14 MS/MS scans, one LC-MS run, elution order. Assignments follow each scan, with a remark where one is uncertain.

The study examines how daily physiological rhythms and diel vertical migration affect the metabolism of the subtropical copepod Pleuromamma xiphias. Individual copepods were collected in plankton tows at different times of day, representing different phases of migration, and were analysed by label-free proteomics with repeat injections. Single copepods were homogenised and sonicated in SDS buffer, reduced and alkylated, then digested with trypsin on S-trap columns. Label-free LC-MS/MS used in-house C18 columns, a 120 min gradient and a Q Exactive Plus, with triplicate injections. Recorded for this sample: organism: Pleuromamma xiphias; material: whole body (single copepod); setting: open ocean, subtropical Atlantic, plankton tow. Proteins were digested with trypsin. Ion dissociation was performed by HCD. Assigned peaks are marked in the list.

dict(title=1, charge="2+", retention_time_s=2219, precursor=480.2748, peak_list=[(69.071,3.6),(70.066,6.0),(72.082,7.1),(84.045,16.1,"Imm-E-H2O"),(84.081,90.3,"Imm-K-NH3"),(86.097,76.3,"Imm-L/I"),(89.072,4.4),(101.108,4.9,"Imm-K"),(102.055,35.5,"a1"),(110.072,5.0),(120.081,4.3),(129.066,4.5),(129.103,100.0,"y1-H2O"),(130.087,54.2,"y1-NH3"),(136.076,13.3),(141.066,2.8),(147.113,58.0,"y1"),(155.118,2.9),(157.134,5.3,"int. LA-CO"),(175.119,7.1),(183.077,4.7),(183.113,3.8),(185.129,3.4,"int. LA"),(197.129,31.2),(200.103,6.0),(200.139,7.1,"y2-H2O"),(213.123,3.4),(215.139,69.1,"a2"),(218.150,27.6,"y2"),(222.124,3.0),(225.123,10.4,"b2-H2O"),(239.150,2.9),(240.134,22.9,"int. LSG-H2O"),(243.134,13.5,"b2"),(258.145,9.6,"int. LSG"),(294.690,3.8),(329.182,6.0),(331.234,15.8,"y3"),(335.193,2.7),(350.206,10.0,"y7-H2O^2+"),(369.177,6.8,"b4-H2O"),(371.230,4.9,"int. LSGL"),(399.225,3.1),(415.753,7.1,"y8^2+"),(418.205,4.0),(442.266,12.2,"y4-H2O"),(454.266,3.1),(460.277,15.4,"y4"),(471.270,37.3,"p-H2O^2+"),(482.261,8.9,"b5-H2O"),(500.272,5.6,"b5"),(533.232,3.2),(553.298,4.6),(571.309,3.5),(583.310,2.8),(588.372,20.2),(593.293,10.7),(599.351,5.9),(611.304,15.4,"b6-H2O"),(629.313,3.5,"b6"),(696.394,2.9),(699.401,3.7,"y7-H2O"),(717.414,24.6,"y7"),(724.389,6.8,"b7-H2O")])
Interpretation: ELSGLELAK, 90%
Theoretical neutral mass: 958.5335 Da | Precursor error: +1.6 ppm | Bonds covered: 6 of 8 | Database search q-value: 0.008 | Residues whose order the peaks leave open: S3-L5

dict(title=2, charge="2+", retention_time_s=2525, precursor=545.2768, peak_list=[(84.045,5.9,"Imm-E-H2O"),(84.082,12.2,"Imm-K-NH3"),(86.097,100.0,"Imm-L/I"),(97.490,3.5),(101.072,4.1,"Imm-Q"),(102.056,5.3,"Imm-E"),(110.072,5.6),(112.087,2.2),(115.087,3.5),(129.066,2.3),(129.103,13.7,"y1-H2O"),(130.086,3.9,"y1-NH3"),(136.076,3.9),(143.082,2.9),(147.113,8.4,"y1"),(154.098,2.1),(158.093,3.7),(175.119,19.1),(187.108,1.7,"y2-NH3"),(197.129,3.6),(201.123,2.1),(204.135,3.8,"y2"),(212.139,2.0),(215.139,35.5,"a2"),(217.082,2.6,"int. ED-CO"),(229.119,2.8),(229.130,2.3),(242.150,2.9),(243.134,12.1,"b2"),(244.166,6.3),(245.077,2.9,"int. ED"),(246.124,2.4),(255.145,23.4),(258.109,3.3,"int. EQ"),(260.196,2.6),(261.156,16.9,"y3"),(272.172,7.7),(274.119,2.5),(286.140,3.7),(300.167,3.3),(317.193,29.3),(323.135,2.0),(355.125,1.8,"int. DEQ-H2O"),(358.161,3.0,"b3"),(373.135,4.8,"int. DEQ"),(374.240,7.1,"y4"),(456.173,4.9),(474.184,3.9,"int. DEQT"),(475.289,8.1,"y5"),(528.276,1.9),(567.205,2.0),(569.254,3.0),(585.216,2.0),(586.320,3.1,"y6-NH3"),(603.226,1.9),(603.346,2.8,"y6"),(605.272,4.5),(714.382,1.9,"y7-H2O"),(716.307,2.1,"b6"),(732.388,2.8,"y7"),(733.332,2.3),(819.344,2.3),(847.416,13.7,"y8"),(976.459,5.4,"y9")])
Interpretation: IEDEQTLGGK, 99%
Theoretical neutral mass: 1088.5350 Da | Precursor error: +3.7 ppm | Bonds covered: 9 of 9 | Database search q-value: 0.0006 | Residues whose order the peaks leave open: none

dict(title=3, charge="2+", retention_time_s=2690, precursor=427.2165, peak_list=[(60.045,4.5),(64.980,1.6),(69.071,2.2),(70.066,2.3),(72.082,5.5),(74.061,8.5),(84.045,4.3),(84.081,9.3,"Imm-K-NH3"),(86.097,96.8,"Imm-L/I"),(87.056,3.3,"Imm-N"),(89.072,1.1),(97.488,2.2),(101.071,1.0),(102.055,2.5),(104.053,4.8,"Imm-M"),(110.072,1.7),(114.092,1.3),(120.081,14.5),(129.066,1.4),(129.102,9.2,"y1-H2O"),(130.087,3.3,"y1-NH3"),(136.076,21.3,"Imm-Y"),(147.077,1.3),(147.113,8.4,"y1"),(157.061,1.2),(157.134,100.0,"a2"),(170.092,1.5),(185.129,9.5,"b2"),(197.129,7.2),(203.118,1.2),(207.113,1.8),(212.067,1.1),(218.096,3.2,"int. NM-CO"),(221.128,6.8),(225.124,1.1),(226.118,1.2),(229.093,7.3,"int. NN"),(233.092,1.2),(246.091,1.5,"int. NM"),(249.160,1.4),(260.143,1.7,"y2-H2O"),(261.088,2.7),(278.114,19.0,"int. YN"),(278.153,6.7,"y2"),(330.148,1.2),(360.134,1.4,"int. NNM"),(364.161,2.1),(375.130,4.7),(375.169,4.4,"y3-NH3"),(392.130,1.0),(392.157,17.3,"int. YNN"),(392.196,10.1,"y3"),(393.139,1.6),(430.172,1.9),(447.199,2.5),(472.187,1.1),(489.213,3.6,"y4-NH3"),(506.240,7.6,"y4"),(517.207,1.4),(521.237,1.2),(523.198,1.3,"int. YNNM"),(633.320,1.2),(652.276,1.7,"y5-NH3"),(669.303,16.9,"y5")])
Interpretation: AIYNNMK, 85%
Theoretical neutral mass: 852.4164 Da | Precursor error: +2.4 ppm | Bonds covered: 5 of 6 | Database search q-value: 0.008 | Residues whose order the peaks leave open: A1-I2

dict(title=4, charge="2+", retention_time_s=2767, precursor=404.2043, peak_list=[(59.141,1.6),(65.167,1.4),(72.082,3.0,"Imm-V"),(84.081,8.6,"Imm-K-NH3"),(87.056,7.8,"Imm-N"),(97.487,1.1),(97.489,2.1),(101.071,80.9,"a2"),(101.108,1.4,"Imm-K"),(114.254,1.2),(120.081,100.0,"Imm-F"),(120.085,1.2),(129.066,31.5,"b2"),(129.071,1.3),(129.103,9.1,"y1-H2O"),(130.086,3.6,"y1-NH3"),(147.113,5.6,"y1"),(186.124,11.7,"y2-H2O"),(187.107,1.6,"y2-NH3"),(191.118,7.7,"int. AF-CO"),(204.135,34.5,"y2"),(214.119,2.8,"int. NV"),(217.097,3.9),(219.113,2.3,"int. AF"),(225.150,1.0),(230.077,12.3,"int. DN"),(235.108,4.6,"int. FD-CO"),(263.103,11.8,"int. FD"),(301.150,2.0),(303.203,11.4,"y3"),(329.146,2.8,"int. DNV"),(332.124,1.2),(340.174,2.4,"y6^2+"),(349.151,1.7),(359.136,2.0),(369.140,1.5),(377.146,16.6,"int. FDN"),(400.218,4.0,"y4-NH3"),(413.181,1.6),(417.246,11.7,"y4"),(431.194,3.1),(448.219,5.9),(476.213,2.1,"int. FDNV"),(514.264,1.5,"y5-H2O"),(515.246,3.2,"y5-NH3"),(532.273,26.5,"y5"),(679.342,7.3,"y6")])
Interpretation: GAFDNVGK, 95%
Theoretical neutral mass: 806.3923 Da | Precursor error: +2.2 ppm | Bonds covered: 6 of 7 | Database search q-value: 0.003 | Residues whose order the peaks leave open: G1-A2

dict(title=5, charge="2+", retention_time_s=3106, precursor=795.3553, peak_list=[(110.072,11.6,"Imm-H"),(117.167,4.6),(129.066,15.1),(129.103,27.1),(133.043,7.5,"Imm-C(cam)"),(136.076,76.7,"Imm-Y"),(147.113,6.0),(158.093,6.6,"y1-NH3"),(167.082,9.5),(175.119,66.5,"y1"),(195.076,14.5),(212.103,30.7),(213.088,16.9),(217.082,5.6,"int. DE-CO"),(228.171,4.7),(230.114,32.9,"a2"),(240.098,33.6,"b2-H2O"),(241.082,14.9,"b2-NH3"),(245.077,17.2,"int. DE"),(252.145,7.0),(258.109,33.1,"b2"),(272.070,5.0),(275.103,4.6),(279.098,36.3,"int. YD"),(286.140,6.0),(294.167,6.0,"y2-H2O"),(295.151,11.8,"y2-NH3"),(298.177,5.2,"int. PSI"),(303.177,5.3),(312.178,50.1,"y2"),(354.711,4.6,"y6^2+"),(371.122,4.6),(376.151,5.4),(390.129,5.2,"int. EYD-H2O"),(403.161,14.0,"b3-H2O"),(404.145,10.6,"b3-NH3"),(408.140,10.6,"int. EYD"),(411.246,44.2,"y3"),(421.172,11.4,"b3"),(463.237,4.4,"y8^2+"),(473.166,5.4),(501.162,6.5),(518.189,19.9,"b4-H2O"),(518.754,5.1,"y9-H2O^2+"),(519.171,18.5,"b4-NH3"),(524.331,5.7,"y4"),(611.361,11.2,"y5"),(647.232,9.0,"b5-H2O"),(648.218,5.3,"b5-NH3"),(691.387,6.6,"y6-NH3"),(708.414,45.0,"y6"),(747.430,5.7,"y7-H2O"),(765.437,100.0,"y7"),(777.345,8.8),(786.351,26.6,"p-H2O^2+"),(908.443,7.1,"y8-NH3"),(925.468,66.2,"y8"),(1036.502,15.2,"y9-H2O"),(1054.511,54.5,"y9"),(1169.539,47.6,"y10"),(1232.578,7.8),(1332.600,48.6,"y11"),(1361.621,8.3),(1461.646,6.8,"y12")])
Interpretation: QEYDEC[Carbamidomethyl]GPSIVHR, 99%
Theoretical neutral mass: 1588.6940 Da | Precursor error: +1.3 ppm | Bonds covered: 12 of 12 | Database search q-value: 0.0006 | Residues whose order the peaks leave open: none

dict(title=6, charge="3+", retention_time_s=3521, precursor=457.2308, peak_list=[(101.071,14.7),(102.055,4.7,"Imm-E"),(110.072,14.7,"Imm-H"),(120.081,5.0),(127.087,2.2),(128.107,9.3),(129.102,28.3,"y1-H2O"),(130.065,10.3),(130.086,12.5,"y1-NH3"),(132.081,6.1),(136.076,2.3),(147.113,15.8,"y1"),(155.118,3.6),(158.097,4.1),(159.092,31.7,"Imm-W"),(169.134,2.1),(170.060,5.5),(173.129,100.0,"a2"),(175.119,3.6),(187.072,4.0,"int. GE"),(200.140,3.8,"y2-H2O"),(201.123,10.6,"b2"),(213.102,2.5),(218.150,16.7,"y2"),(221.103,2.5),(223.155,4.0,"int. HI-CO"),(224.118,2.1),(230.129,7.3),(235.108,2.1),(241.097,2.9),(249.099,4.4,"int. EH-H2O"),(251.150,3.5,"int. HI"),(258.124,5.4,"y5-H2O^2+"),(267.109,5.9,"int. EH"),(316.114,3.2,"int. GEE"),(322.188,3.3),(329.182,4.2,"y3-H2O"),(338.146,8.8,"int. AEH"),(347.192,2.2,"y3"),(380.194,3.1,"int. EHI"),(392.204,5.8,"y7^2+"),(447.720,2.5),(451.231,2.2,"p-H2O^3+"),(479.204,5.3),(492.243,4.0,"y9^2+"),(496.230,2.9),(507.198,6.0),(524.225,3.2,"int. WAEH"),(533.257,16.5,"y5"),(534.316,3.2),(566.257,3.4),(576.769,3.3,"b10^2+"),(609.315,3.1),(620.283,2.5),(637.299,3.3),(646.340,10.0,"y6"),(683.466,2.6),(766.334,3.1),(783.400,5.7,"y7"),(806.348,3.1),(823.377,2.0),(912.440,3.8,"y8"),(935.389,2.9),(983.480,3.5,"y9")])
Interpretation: TVWAEHIGEEAK, 99%
Theoretical neutral mass: 1368.6674 Da | Precursor error: +2.3 ppm | Bonds covered: 9 of 11 | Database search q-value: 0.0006 | Residues whose order the peaks leave open: T1-V2, G8-E9

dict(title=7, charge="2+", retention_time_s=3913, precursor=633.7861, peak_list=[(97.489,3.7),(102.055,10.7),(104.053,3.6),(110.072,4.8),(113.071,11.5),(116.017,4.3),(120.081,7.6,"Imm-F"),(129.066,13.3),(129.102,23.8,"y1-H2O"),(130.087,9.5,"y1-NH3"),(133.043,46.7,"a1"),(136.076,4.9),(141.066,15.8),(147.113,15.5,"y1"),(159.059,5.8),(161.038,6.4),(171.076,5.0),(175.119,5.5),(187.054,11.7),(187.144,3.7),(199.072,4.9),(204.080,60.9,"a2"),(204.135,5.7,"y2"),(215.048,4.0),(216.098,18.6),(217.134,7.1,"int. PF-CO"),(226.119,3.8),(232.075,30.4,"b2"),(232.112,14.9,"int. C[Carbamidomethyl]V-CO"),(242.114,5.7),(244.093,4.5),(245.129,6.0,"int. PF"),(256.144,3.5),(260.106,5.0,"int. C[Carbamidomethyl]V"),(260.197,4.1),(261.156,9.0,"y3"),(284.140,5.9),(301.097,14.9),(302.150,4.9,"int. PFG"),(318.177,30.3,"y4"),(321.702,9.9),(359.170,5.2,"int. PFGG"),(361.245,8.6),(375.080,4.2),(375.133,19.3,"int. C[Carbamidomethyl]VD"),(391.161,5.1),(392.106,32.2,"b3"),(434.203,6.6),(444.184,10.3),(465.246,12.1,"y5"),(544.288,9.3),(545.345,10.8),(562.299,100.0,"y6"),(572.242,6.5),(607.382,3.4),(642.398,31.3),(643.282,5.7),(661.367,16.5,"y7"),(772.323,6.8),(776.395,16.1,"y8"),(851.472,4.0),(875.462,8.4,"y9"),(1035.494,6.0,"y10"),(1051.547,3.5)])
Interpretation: C[Carbamidomethyl]AC[Carbamidomethyl]VDVPFGGGK, 99%
Theoretical neutral mass: 1265.5533 Da | Precursor error: +3.4 ppm | Bonds covered: 10 of 11 | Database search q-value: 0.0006 | Residues whose order the peaks leave open: C1-A2

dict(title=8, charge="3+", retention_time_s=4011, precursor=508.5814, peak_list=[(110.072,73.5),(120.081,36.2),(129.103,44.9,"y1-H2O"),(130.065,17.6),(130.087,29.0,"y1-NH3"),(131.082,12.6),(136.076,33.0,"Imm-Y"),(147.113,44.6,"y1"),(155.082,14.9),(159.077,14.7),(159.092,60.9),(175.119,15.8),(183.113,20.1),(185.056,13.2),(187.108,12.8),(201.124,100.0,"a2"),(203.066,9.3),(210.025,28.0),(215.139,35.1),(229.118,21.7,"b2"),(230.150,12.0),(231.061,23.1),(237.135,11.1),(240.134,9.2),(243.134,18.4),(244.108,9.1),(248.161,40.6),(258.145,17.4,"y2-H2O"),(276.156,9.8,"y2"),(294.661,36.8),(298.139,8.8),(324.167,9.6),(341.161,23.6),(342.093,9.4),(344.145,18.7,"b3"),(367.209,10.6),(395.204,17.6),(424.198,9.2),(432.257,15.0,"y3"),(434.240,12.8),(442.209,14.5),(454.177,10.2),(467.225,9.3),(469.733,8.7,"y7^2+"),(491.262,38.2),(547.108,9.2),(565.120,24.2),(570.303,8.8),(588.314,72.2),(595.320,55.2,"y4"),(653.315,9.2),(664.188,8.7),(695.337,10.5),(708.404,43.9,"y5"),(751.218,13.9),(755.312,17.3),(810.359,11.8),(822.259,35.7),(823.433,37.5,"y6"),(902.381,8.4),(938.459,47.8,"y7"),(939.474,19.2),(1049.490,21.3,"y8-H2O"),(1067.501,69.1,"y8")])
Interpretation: IDDIEDDIYREK, 99%
Theoretical neutral mass: 1522.7151 Da | Precursor error: +4.8 ppm | Bonds covered: 10 of 11 | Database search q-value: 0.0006 | Residues whose order the peaks leave open: I1-D2

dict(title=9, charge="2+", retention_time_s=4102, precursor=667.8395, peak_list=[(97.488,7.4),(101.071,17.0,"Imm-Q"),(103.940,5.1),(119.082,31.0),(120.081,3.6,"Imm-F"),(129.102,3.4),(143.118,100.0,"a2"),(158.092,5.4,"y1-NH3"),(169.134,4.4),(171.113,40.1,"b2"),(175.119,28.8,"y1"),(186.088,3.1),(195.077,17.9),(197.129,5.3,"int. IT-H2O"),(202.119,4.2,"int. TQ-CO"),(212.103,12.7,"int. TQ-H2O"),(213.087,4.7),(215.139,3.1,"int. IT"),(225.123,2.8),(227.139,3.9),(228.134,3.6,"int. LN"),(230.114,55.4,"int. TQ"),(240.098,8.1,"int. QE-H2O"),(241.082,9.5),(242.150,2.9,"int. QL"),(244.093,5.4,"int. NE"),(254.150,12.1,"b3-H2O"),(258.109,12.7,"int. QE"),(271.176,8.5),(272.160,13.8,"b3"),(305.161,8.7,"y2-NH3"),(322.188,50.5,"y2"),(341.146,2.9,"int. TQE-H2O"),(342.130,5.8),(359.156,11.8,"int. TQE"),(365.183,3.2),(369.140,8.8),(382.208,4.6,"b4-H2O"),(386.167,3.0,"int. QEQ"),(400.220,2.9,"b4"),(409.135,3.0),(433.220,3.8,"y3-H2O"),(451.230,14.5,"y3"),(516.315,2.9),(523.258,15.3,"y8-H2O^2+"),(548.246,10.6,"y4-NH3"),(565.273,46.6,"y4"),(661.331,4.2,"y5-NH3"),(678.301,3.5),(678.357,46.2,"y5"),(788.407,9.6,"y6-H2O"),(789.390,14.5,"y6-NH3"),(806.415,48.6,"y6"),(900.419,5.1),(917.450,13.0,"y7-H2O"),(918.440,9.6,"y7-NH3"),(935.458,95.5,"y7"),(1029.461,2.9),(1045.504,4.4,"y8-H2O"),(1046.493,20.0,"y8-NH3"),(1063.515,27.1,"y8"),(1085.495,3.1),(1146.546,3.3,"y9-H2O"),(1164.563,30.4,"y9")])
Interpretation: GITQEQLNEFR, 99%
Theoretical neutral mass: 1333.6626 Da | Precursor error: +1.4 ppm | Bonds covered: 9 of 10 | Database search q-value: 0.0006 | Residues whose order the peaks leave open: G1-I2

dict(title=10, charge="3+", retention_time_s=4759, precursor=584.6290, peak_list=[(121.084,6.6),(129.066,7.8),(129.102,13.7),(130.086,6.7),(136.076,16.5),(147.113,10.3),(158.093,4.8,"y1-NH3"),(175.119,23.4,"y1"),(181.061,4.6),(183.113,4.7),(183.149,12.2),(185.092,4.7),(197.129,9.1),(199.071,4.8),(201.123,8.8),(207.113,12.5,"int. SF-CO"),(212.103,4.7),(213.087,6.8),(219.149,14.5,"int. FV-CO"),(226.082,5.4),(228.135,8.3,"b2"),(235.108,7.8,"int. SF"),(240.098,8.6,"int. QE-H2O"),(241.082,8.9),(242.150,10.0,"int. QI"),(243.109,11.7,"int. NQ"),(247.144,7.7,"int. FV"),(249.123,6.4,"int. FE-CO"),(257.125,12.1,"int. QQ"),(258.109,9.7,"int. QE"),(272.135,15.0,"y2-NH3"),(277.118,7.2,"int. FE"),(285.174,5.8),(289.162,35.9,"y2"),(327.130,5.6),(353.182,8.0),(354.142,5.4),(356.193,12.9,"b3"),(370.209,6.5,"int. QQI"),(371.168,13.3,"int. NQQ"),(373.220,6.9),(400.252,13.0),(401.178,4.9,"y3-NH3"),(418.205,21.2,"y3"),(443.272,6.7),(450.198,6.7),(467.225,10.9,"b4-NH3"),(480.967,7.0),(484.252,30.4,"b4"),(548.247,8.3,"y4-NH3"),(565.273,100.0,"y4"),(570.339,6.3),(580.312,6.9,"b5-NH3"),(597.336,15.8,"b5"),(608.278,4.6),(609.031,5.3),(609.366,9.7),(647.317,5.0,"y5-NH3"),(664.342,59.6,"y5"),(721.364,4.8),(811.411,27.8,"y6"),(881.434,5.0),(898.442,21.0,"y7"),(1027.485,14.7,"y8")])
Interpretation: INQQIQESFVFENR, 99%
Theoretical neutral mass: 1750.8638 Da | Precursor error: +0.8 ppm | Bonds covered: 12 of 13 | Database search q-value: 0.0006 | Residues whose order the peaks leave open: I1-N2

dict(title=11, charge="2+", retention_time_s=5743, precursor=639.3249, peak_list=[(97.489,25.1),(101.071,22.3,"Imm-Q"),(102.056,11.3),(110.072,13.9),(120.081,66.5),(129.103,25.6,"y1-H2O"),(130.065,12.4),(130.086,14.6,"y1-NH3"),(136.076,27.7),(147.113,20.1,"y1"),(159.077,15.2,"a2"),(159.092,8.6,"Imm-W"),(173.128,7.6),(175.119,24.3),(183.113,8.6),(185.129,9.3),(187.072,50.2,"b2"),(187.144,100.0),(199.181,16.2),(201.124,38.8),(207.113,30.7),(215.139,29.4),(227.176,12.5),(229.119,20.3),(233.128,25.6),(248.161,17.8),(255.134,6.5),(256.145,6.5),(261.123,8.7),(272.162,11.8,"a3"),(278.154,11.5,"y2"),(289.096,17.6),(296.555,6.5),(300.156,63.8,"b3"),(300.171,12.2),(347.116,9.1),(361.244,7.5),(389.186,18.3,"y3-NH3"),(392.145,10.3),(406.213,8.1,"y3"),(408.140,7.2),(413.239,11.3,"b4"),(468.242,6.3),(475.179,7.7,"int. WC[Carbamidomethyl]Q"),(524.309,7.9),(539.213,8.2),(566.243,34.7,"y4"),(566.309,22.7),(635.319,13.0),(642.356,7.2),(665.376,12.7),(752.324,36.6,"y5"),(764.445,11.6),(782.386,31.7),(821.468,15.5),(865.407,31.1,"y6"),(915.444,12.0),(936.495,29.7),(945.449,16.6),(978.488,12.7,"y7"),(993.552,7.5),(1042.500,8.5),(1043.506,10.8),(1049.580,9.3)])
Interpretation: DALLLWC[Carbamidomethyl]QMK, 99%
Theoretical neutral mass: 1276.6308 Da | Precursor error: +3.5 ppm | Bonds covered: 8 of 9 | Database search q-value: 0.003 | Residues whose order the peaks leave open: D1-A2

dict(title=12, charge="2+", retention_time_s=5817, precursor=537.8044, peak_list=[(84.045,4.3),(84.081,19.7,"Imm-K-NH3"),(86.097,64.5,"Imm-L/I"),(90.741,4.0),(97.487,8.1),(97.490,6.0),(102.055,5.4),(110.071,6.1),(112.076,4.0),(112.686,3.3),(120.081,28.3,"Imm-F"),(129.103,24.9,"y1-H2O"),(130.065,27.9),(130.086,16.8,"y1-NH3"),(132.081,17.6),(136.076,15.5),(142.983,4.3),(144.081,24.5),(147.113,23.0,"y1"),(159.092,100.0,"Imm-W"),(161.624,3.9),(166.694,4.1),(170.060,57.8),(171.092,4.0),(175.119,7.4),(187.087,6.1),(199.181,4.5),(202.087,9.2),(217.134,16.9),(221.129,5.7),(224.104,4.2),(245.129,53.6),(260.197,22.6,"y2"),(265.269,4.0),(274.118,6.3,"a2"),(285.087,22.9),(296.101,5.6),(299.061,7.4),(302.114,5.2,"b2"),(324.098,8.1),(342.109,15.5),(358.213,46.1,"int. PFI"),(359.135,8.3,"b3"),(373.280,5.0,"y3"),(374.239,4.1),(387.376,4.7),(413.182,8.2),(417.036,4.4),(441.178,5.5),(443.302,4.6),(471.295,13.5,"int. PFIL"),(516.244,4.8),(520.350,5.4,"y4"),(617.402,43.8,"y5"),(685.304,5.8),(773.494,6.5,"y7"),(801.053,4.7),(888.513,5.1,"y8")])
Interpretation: WDGVPFILK, 99%
Theoretical neutral mass: 1073.5910 Da | Precursor error: +3.0 ppm | Bonds covered: 8 of 8 | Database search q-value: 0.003 | Residues whose order the peaks leave open: none

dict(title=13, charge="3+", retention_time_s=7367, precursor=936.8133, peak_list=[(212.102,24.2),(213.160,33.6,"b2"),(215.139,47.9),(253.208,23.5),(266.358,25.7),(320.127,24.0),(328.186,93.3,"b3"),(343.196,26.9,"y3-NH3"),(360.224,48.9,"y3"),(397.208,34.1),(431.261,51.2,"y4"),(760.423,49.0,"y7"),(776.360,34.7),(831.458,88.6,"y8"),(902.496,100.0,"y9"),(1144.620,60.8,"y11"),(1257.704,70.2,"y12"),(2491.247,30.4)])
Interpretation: LVDVSYGGENGFNQAIELAAESLANVK, 90%
Theoretical neutral mass: 2807.3978 Da | Precursor error: +7.2 ppm | Bonds covered: 9 of 26 | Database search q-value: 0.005 | Residues whose order the peaks leave open: L1-V2, V4-A15, E17-L18, E21-L23, N25-K27

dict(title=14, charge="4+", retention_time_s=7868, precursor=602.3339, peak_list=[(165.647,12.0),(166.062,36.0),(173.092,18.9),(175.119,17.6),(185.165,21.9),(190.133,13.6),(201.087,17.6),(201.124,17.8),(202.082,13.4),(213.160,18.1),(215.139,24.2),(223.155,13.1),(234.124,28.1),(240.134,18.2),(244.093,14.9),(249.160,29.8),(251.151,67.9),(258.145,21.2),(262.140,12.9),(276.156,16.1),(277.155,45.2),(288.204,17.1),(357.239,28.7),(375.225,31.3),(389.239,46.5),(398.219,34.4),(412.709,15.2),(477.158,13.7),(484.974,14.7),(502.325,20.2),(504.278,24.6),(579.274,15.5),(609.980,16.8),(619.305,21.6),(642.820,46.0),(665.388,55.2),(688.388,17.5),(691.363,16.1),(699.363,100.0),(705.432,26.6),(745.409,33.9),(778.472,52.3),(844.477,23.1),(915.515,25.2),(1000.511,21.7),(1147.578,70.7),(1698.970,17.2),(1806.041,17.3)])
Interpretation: no confident match